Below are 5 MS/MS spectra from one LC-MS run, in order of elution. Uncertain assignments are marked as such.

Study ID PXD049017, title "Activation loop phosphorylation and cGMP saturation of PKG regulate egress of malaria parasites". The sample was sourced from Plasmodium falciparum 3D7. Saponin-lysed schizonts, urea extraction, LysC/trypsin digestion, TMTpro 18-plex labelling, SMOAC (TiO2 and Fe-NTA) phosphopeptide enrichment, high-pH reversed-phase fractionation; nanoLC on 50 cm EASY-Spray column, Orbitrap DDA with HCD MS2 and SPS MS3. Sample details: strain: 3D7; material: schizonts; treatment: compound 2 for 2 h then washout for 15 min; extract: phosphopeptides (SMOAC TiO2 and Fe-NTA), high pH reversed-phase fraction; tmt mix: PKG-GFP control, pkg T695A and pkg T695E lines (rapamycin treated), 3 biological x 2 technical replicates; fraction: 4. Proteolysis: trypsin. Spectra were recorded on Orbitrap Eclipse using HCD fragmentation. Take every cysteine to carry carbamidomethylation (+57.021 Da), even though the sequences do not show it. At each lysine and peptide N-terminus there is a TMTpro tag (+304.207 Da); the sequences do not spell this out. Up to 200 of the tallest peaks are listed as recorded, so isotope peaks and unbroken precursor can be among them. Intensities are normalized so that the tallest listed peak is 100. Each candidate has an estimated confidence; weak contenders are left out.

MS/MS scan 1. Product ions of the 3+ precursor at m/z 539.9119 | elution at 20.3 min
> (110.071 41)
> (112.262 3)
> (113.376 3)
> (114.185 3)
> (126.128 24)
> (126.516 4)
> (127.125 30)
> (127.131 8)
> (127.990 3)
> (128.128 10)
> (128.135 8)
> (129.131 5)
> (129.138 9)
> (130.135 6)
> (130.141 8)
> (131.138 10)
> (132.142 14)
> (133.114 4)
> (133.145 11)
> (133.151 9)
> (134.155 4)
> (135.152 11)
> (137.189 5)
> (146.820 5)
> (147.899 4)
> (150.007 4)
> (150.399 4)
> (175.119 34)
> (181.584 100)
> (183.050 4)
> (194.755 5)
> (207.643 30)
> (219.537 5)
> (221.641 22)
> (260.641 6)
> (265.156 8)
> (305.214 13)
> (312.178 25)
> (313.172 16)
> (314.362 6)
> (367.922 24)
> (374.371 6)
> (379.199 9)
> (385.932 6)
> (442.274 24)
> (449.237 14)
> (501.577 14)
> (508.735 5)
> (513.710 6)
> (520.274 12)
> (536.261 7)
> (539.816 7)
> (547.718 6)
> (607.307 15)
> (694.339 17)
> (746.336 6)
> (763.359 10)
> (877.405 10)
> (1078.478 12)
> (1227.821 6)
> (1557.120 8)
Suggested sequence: HSNNS(ph)SSAHHR
Confidence: 0.95
Not ruled out: n/a
Theoretical neutral mass: 1616.7130 Da | Precursor mass error: +0.6 ppm | Explained intensity: 61% | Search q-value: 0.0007 | From protein: PRE-binding protein (PF3D7_1011800, Q8IJS7) | Organism: Plasmodium falciparum
Assignments:
imm H: 110.071
reporter: 126.128
reporter: 127.125
reporter: 127.131
reporter: 128.128
reporter: 128.135
reporter: 129.131
reporter: 129.138
reporter: 130.135
reporter: 130.141
reporter: 131.138
reporter: 132.142
reporter: 133.145
reporter: 133.151
reporter: 134.155
reporter: 135.152
y1: 175.119
b1(2+): 221.641
y4(2+): 260.641
b2(2+): 265.156
tag ion: 305.214
y2: 312.178
b3-H2O(2+): 313.172
b4(2+): 379.199
b1: 442.274
y3: 449.237
y4: 520.274
b8-H3PO4(2+): 536.261
y5: 607.307
y6: 694.339
y7-H3PO4: 763.359
y8-H3PO4: 877.405
y10-H3PO4: 1078.478

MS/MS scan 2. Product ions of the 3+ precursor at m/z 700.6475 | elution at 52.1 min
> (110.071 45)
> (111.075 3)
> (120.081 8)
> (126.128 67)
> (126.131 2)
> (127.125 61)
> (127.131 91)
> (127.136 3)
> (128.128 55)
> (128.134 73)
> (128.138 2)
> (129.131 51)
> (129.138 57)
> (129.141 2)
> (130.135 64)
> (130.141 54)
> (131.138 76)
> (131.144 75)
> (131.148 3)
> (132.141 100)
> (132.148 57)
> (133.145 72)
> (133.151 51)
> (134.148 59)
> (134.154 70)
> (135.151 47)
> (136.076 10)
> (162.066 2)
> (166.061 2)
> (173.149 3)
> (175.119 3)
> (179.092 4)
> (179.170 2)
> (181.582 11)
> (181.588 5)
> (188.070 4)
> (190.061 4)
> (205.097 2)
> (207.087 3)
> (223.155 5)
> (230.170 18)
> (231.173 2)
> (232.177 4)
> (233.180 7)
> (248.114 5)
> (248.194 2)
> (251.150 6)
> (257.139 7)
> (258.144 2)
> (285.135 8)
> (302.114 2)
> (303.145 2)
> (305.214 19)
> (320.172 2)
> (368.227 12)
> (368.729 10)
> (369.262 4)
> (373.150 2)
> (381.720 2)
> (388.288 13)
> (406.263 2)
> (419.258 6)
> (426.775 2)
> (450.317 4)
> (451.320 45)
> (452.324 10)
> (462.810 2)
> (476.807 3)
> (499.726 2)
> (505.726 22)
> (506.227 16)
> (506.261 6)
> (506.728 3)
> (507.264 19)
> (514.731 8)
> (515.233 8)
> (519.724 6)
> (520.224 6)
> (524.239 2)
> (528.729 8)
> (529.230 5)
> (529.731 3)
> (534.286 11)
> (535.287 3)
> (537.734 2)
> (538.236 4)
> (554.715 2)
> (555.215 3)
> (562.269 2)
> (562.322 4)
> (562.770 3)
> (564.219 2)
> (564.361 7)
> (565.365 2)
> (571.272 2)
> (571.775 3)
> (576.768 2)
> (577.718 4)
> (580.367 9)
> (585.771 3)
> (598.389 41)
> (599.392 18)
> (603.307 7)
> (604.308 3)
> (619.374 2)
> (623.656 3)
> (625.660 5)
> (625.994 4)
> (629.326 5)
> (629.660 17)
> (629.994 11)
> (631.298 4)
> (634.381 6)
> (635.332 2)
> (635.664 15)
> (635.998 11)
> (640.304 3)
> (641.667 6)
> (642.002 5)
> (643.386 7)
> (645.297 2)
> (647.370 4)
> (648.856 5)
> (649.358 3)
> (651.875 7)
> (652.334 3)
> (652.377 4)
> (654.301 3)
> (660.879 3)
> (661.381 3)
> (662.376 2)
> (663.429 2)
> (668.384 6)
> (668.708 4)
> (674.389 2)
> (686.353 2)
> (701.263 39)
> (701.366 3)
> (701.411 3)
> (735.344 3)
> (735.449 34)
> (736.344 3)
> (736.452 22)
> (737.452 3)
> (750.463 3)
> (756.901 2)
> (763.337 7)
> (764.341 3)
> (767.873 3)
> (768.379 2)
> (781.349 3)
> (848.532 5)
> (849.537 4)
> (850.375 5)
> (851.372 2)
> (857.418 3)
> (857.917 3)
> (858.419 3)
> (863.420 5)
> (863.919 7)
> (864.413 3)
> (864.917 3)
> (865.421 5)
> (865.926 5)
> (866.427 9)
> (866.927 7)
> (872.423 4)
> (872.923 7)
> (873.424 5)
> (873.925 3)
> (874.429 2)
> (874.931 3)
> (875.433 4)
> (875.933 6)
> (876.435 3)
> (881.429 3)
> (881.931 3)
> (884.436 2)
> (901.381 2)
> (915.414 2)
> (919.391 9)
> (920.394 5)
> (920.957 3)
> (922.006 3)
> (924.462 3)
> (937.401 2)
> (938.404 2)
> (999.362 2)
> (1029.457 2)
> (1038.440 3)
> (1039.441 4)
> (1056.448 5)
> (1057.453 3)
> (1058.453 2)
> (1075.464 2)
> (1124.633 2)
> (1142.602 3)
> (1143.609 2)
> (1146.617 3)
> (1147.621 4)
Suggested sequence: NDSCS(ph)S(ph)HIHFK
Confidence: 0.50
Not ruled out: NDS(ph)CSS(ph)HIHFK (0.45)
The doubt is over which residue is modified.
From protein: SNF2 helicase, putative (PF3D7_0624600, C6KT82) | Organism: Plasmodium falciparum
Assignments under the best match:
imm H: 110.071
imm H isotope: 111.075
imm F: 120.081
reporter: 126.128
reporter: 126.131
reporter: 127.125
reporter: 127.131
reporter: 127.136
reporter: 128.128
reporter: 128.134
reporter: 128.138
reporter: 129.131
reporter: 129.138
reporter: 129.141
reporter: 130.135
reporter: 130.141
reporter: 131.138
reporter: 131.144
reporter: 131.148
reporter: 132.141
reporter: 132.148
reporter: 133.145
reporter: 133.151
reporter: 134.148
reporter: 134.154
reporter: 135.151
tag ion: 305.214
y3(2+): 368.227
y3(2+) isotope: 368.729
b1: 419.258
y1: 451.320
y1 isotope: 452.324
b2: 534.286
b2 isotope: 535.287
b7-H3PO4(2+): 577.718
y2: 598.389
y2 isotope: 599.392
b3-H2O: 603.307
b3-H2O isotope: 604.308
y3: 735.449
y3 isotope: 736.452
y3 2nd isotope: 737.452
b4-H2O: 763.337
b4-H2O isotope: 764.341
b4: 781.349
y4: 848.532
y4 isotope: 849.537
b5-H3PO4: 850.375
b5-H3PO4 isotope: 851.372

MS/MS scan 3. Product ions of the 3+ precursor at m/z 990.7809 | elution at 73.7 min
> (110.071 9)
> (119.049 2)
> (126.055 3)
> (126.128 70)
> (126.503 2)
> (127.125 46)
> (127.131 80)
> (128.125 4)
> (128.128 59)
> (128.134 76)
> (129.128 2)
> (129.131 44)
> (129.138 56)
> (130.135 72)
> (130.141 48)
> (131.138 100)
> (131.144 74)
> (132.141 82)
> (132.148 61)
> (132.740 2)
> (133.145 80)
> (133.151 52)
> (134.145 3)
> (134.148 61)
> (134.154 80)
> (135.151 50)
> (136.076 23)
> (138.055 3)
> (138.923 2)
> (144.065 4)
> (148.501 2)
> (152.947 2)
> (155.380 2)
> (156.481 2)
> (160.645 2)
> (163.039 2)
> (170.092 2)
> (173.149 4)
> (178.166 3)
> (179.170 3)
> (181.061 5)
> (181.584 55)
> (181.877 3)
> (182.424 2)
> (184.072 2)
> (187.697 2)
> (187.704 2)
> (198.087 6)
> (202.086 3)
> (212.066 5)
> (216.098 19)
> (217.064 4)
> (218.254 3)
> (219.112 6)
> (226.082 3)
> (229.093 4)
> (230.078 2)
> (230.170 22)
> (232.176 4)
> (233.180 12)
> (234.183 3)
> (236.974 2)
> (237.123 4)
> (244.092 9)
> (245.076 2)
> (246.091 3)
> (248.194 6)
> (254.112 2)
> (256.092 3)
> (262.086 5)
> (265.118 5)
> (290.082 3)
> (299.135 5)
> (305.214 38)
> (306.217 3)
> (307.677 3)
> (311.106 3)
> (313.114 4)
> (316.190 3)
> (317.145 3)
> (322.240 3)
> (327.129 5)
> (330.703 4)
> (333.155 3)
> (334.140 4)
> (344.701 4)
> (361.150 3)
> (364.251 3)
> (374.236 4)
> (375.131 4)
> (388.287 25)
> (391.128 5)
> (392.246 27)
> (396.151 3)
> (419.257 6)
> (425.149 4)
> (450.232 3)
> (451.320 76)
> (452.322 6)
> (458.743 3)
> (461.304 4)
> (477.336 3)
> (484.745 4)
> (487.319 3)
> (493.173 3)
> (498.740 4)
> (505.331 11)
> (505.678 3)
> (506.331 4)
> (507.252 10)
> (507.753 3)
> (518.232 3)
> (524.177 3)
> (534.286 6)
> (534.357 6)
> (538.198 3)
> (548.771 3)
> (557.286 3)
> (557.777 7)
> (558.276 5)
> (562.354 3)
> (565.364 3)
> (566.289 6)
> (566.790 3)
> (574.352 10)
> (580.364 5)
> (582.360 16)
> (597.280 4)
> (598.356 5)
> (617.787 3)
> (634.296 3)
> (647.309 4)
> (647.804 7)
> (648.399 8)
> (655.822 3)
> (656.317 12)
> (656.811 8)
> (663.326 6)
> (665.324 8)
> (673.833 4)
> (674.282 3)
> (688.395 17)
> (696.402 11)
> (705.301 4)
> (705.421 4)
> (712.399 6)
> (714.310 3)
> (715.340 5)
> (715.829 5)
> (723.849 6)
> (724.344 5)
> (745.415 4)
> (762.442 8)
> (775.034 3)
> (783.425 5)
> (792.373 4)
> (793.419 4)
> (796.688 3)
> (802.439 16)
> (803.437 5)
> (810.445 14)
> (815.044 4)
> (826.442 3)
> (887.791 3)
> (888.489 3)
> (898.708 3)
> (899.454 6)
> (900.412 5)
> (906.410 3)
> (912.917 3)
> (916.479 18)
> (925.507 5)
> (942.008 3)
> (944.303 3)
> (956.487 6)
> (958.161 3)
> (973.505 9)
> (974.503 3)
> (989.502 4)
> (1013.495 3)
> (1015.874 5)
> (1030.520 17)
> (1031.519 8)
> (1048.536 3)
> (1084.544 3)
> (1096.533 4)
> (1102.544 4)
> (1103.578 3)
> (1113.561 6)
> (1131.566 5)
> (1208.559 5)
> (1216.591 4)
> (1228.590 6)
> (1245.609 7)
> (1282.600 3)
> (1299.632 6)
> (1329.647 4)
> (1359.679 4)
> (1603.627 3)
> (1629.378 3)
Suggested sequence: SIS(ph)NNNNTNTYM(ox)NEYNNMK
Confidence: 0.99
Not ruled out: n/a
Theoretical neutral mass: 2969.3182 Da | Precursor mass error: +0.9 ppm | Explained intensity: 70% | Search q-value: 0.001 | From protein: Uncharacterized protein (PF3D7_1014900, Q8IJP6) | Organism: Plasmodium falciparum
Assignments:
reporter: 126.128
reporter: 127.125
reporter: 127.131
reporter: 128.125
reporter: 128.128
reporter: 128.134
reporter: 129.128
reporter: 129.131
reporter: 129.138
reporter: 130.135
reporter: 130.141
reporter: 131.138
reporter: 131.144
reporter: 132.141
reporter: 132.148
reporter: 133.145
reporter: 133.151
reporter: 134.145
reporter: 134.148
reporter: 134.154
reporter: 135.151
imm Y: 136.076
TNT-H2O internal: 299.135
tag ion: 305.214
tag ion isotope: 306.217
TNT internal: 317.145
a1: 364.251
M(ox)NE internal: 391.128
b1: 392.246
YM(ox)N internal: 425.149
y1: 451.320
y1 isotope: 452.322
a2: 477.336
b2-H2O: 487.319
b2: 505.331
b2 isotope: 506.331
b3-H3PO4: 574.352
y2: 582.360
b4-H3PO4: 688.395
y3: 696.402
y4-NH3: 793.419
b5-H3PO4: 802.439
b5-H3PO4 isotope: 803.437
y4: 810.445
b5: 900.412
y12-H2O(2+): 912.917
b6-H3PO4: 916.479
y5-NH3: 956.487
y5: 973.505
y5 isotope: 974.503
b7-H3PO4: 1030.520
b7-H3PO4 isotope: 1031.519
y6-H2O: 1084.544
y6: 1102.544
b8-H3PO4: 1131.566
y7: 1216.591
b9-H3PO4: 1245.609
y8-CH4SO: 1299.632

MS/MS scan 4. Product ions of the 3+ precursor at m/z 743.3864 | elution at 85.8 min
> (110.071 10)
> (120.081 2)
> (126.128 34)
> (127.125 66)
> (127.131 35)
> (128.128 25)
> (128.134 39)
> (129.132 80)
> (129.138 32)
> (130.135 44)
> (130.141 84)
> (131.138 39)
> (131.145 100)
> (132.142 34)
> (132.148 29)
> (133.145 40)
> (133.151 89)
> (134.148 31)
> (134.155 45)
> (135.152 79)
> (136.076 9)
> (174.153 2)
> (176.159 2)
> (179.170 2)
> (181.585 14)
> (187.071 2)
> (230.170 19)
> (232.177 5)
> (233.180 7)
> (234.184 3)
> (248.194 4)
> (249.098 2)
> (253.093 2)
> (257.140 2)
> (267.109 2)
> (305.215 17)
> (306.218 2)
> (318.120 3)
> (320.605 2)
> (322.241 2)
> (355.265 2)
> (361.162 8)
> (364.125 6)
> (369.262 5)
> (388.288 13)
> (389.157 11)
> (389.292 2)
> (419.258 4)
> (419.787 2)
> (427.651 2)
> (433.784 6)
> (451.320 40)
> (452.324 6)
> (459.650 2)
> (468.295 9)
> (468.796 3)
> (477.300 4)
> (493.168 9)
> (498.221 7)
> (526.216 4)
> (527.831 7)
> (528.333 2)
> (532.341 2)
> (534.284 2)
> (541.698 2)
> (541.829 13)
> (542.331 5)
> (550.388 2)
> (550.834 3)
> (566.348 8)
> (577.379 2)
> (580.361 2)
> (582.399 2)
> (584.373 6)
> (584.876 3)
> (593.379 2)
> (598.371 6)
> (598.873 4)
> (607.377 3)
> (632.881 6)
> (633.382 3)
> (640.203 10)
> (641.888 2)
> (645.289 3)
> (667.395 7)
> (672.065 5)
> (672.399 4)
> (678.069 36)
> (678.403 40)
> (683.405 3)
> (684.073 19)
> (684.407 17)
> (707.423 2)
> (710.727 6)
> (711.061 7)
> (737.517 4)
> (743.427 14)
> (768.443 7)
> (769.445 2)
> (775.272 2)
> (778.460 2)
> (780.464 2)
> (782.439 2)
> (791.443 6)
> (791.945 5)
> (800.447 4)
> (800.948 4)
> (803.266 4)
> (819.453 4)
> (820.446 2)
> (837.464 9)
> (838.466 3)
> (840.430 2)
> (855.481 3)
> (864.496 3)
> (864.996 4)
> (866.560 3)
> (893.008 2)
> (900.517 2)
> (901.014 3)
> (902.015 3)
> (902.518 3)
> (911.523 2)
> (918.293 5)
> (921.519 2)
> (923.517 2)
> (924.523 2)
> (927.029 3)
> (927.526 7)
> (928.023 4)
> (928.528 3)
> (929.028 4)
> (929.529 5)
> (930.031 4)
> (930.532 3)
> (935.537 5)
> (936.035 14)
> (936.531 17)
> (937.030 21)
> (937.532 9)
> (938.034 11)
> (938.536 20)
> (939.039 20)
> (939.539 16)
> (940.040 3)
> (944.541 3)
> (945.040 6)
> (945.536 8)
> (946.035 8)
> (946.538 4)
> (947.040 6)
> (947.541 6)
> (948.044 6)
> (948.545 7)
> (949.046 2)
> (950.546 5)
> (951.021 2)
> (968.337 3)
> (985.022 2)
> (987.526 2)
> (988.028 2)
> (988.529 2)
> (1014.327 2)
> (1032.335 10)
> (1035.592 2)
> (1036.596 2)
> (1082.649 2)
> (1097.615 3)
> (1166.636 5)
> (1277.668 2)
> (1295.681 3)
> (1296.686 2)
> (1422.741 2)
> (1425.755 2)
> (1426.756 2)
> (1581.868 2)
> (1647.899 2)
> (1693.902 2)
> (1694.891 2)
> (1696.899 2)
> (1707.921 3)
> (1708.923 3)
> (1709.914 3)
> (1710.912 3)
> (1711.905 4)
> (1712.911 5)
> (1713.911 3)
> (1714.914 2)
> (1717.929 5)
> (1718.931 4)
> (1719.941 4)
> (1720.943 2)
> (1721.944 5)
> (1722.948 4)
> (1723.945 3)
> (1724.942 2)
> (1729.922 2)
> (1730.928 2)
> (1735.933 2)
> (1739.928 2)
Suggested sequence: KES(ph)FLS(ph)TTDK
Confidence: 0.98
Not ruled out: n/a
Theoretical neutral mass: 2227.1360 Da | Precursor mass error: +0.6 ppm | Explained intensity: 59% | From protein: Phosphoinositide-binding protein, putative (PF3D7_0720700, Q8IBP4) | Organism: Plasmodium falciparum
Assignments:
imm F: 120.081
reporter: 126.128
reporter: 127.125
reporter: 127.131
reporter: 128.128
reporter: 128.134
reporter: 129.132
reporter: 129.138
reporter: 130.135
reporter: 130.141
reporter: 131.138
reporter: 131.145
reporter: 132.142
reporter: 132.148
reporter: 133.145
reporter: 133.151
reporter: 134.148
reporter: 134.155
reporter: 135.152
tag ion: 305.215
tag ion isotope: 306.218
b1(2+): 369.262
b2(2+): 433.784
y1: 451.320
y1 isotope: 452.324
b3-H3PO4(2+): 468.295
b3-H3PO4(2+) isotope: 468.796
b4-H3PO4(2+): 541.829
b4-H3PO4(2+) isotope: 542.331
y2: 566.348
b5-H3PO4(2+): 598.371
b5-H3PO4(2+) isotope: 598.873
y3: 667.395
parent-H3PO4(3+): 710.727
parent-H3PO4(3+) isotope: 711.061
b1: 737.517
y4: 768.443
y4 isotope: 769.445
y5-H3PO4: 837.464
y5-H3PO4 isotope: 838.466
b9-H3PO4(2+): 840.430
b2: 866.560
y6-H3PO4: 950.546
b4-H3PO4: 1082.649
y7-H3PO4: 1097.615

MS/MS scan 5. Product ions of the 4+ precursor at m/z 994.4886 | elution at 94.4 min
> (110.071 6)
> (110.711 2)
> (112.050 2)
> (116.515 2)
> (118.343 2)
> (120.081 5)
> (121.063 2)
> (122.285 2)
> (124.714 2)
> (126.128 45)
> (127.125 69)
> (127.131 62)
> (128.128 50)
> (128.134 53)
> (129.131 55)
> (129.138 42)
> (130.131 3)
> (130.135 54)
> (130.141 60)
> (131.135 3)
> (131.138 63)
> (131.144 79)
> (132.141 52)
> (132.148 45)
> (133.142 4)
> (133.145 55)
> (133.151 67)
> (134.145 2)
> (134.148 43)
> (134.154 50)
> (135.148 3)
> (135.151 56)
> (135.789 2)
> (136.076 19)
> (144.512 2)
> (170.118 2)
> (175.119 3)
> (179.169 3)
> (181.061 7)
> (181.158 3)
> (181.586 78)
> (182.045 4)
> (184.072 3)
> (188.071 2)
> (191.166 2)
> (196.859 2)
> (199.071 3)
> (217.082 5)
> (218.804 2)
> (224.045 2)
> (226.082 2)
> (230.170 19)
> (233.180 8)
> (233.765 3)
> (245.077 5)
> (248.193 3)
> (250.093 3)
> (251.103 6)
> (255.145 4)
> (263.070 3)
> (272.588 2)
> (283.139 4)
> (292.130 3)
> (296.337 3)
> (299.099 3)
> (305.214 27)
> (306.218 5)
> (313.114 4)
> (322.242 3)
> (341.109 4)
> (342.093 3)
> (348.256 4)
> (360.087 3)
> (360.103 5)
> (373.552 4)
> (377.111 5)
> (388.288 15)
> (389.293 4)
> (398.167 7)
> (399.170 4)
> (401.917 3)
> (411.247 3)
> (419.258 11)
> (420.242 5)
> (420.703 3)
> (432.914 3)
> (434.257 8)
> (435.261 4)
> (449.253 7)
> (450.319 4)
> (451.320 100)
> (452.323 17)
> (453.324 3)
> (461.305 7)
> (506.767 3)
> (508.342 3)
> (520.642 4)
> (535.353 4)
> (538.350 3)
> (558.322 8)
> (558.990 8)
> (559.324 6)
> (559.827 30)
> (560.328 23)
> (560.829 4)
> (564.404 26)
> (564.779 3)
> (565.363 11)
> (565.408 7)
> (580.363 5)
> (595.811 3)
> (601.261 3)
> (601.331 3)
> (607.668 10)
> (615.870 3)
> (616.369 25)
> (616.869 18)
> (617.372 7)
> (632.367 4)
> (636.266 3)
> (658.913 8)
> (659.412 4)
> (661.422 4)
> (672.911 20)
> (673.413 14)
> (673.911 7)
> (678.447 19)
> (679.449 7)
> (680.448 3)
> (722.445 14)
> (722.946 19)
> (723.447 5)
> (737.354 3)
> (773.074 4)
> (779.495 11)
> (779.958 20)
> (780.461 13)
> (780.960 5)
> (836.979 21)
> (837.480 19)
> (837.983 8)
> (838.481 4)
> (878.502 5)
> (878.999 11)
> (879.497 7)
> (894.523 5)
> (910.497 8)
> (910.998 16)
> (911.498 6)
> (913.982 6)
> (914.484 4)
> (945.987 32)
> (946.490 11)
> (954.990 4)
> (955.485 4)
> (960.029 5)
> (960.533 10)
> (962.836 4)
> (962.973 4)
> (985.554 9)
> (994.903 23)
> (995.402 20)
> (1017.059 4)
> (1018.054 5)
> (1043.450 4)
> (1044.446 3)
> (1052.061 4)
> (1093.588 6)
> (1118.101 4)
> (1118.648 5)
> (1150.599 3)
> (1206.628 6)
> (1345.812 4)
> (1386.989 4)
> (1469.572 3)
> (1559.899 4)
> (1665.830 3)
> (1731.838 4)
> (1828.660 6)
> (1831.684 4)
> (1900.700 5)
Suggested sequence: EKHDIIVDNM(ox)VNSVDY(ph)QNDM(ox)DTNIK
Confidence: 0.65
Not ruled out: EKHDIIVDNM(ox)VNS(ph)VDYQNDM(ox)DTNIK (0.30)
The doubt is over which residue is modified.
From protein: Uncharacterized protein (PF3D7_0308300, O77324) | Organism: Plasmodium falciparum
Assignments under the best match:
imm H: 110.071
reporter: 126.128
reporter: 127.125
reporter: 127.131
reporter: 128.128
reporter: 128.134
reporter: 129.131
reporter: 129.138
reporter: 130.131
reporter: 130.135
reporter: 130.141
reporter: 131.135
reporter: 131.138
reporter: 131.144
reporter: 132.141
reporter: 132.148
reporter: 133.142
reporter: 133.145
reporter: 133.151
reporter: 134.145
reporter: 134.148
reporter: 134.154
reporter: 135.148
reporter: 135.151
imm Y: 136.076
DT-H2O internal: 199.071
DT internal: 217.082
DM(ox) internal: 263.070
tag ion: 305.214
tag ion isotope: 306.218
b4(3+): 373.552
DNM(ox) internal: 377.111
b5(3+): 411.247
b1: 434.257
b1 isotope: 435.261
y1: 451.320
y1 isotope: 452.323
y1 2nd isotope: 453.324
b9(3+): 558.322
b4(2+): 559.827
b4(2+) isotope: 560.328
b4(2+) 2nd isotope: 560.829
y2: 564.404
y2 isotope: 565.408
b5(2+): 616.369
b5(2+) isotope: 616.869
b5(2+) 2nd isotope: 617.372
y3-NH3: 661.422
b6(2+): 672.911
b6(2+) isotope: 673.413
b6(2+) 2nd isotope: 673.911
y3: 678.447
y3 isotope: 679.449
y3 2nd isotope: 680.448
b7(2+): 722.445
b7(2+) isotope: 722.946
b7(2+) 2nd isotope: 723.447
y4: 779.495
b8(2+): 779.958
b8(2+) isotope: 780.461
b8(2+) 2nd isotope: 780.960
b9(2+): 836.979
b9(2+) isotope: 837.480
b9(2+) 2nd isotope: 837.983
b9(2+) 3rd isotope: 838.481
y5: 894.523
b10(2+): 910.497
b10(2+) isotope: 910.998
b10(2+) 2nd isotope: 911.498
b11(2+): 960.029
b11(2+) isotope: 960.533
b12(2+): 1017.059
b13-NH3(2+): 1052.061
b4: 1118.648
y8-CH4SO: 1206.628